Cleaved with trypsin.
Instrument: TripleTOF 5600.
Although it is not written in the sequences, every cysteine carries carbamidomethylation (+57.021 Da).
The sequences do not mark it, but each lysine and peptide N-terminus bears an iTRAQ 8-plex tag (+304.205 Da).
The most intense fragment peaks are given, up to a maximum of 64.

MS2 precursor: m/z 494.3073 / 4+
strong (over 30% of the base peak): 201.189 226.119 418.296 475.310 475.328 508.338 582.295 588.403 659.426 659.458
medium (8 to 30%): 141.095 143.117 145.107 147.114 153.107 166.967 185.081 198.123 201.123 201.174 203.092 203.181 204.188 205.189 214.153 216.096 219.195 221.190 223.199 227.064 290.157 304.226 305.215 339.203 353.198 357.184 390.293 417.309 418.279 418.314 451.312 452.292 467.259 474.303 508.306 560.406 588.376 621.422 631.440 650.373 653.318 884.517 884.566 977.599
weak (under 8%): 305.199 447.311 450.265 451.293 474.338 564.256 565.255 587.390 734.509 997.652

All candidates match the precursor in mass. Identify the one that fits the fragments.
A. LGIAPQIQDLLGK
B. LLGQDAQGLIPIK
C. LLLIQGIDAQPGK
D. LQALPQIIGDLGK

Best fit: A
Tally of matched b and y ions: 10 for A, 3 for B, 3 for C and 4 for D.

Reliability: 99%
Peak annotations:
- 305.215: whole tag
- 339.203: int PQI
- 418.296: b1
- 451.312: y1
- 467.259: int PQIQ
- 475.310: b2
- 508.338: y2
- 560.406: a3
- 588.403: b3
- 621.422: y3
- 734.509: y4
- 884.566: b6
- 977.599: y6
- 997.652: b7